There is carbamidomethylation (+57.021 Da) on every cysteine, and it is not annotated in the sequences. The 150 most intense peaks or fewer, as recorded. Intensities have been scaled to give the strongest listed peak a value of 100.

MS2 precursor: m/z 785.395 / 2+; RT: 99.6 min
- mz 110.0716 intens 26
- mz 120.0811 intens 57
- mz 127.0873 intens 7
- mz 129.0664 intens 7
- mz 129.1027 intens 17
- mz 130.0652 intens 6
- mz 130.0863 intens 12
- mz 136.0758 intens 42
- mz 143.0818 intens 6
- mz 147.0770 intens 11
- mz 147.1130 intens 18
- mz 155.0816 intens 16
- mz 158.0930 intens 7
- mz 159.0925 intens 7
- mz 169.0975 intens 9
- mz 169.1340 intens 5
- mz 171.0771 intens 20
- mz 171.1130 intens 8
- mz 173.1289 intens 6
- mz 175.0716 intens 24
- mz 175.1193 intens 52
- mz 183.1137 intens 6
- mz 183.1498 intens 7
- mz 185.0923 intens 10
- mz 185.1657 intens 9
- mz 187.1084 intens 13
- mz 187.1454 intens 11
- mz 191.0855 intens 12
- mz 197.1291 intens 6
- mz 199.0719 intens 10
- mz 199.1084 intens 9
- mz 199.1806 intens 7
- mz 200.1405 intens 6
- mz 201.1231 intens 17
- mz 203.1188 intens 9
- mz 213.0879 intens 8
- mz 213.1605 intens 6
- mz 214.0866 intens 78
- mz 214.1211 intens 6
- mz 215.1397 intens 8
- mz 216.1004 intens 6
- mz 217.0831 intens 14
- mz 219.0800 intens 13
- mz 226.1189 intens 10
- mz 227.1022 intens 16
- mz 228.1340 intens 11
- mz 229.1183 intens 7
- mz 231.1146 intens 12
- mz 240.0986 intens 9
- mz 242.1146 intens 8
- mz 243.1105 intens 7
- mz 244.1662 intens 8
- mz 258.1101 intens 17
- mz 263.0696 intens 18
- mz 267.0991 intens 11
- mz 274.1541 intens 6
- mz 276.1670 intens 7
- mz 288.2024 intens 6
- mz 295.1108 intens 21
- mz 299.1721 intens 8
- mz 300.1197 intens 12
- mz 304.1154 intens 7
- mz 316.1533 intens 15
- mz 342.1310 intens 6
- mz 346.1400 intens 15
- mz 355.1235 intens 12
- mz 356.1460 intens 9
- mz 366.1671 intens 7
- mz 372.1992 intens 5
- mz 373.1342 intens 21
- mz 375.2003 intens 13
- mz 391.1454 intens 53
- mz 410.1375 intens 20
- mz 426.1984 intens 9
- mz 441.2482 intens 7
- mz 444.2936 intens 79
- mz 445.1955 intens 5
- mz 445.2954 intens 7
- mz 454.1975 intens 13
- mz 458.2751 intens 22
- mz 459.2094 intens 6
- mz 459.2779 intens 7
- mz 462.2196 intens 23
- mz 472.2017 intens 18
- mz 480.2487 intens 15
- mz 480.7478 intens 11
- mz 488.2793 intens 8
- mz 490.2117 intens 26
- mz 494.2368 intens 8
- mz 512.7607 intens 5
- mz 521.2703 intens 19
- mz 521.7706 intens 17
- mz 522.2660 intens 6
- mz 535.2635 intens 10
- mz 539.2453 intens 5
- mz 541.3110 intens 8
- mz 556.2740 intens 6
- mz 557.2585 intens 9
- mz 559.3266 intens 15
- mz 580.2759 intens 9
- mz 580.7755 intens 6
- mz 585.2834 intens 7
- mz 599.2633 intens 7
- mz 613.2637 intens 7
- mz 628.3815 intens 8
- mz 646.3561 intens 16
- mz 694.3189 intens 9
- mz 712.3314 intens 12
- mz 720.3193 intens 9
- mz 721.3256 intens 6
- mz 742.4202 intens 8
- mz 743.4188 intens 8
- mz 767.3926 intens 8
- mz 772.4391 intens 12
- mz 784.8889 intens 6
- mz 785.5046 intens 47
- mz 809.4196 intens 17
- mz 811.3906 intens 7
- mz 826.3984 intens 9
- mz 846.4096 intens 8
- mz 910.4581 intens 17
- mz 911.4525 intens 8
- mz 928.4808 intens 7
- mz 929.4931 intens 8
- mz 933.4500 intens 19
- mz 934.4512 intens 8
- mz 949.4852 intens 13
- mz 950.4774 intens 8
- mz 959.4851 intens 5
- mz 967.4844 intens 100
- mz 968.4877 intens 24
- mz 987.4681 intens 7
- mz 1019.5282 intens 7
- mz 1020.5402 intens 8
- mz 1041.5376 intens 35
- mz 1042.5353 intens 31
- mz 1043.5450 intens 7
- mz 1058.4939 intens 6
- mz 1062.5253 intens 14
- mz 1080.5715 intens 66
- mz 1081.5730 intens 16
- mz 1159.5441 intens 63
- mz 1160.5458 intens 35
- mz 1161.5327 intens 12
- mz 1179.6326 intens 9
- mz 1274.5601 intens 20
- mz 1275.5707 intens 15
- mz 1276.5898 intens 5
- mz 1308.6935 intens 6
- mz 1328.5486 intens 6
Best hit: SSTDVIGTYSN(deam)GVLR
Match confidence: high
Chemical formula: C66H108N18O26 | Bond coverage: 11 of 14 | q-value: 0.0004 | Observed mass: 1568.775 Da | Residues the ladder does not order: T3-D4, G12-V13
What each peak is: 136.0758 immonium Y, 147.0770 a2, 158.0930 y1-NH3, 175.0716 b2, 175.1193 y1, 258.1101 b3-H2O, 288.2024 y2, 304.1154 STD internal, 316.1533 TDV internal, 373.1342 b4-H2O, 391.1454 b4, 444.2936 y4, 445.2954 y4 13C, 462.2196 a5, 472.2017 b5-H2O, 490.2117 b5, 559.3266 y5, 585.2834 b6-H2O, 646.3561 y6, 809.4196 y7, 910.4581 y8, 949.4852 y9-H2O, 967.4844 y9, 968.4877 y9 13C, 1080.5715 y10, 1081.5730 y10 13C, 1179.6326 y11

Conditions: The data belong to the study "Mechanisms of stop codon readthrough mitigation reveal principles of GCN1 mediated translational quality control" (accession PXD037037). Organisms in this study: Caenorhabditis elegans and Homo sapiens. The protease used was trypsin. Fragment spectra were generated by HCD and measured on Q Exactive HF.